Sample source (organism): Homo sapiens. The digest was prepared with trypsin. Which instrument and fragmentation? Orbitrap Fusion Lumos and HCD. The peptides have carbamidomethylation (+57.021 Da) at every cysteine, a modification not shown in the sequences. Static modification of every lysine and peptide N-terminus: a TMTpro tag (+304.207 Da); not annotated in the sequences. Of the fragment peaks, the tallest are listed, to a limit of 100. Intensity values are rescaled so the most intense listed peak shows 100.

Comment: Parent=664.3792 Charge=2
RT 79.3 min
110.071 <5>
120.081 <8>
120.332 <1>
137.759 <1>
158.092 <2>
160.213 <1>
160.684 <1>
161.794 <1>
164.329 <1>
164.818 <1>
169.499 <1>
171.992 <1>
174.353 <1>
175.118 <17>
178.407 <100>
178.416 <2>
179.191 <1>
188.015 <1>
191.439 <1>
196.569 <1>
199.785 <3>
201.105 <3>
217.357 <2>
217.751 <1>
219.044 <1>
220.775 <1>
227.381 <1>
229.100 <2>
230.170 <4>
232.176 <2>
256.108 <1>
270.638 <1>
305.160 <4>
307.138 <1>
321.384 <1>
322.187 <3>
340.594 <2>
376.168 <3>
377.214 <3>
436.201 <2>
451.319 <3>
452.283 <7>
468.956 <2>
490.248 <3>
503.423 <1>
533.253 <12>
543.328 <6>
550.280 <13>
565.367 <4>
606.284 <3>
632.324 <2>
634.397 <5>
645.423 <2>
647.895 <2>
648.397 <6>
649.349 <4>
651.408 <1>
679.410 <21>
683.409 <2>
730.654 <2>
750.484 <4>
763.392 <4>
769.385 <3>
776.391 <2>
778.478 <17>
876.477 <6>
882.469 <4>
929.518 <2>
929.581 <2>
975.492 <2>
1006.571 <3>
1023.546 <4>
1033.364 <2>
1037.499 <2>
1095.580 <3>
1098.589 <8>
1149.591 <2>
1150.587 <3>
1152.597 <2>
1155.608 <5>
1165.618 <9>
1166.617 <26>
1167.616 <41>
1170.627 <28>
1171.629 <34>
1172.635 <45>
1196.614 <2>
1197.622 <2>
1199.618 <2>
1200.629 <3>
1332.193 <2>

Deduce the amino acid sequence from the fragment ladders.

The neutral mass of the precursor (m/z 664.3792, 2+) is 1326.744 Da.

y series, read from the C-terminus, starting from water plus a proton (19.018):
y1 175.118: +156.100 = R
y2 322.187: +147.069 = F
y4 550.280: +228.093 = maybe D + L/I, or E + V, or M + P, or N + N; order not shown
y5 649.349: +99.069 = V
y6 763.392: +114.043 = N
y7 876.477: +113.085 = L/I
From the final y ion to the whole peptide (MH+): 451.27 = F with the terminal +304.21

In the b series, reading runs from the N-terminus and begins at a proton (1.007):
b1 452.283: +451.276 = F with the terminal +304.21
b2 565.367: +113.084 = L/I
b3 679.410: +114.043 = N
b4 778.478: +99.068 = V
b6 1006.571: +228.093 = maybe D + L/I, or E + V, or M + P, or N + N; order not shown
Beyond the last b ion, up to the whole peptide (MH+, less water): 303.17 = maybe F + R; order not shown

From these steps alone: FLNV<gap 228.093>FR. Mass does not tell L from I, so L stands for either.

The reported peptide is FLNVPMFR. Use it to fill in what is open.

The gap of 228.093 is PM, calculated 228.093.
Peptide mass: 1326.744 Da (calculated).

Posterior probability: 99%
Peak labels: imm(F) = 120.081, y1-NH3+ = 158.092, y1+ = 175.118, y2-NH3+ = 305.160, y2+ = 322.187, int(PMF) = 376.168, y3-NH3+ = 436.201, b1+ = 452.283, y4-NH3+ = 533.253, y4+ = 550.280, b2+ = 565.367, y5-NH3+ = 632.324, y5+ = 649.349, b3+ = 679.410, a4+ = 750.484, y6+ = 763.392, b4+ = 778.478, y7+ = 876.477, b6+ = 1006.571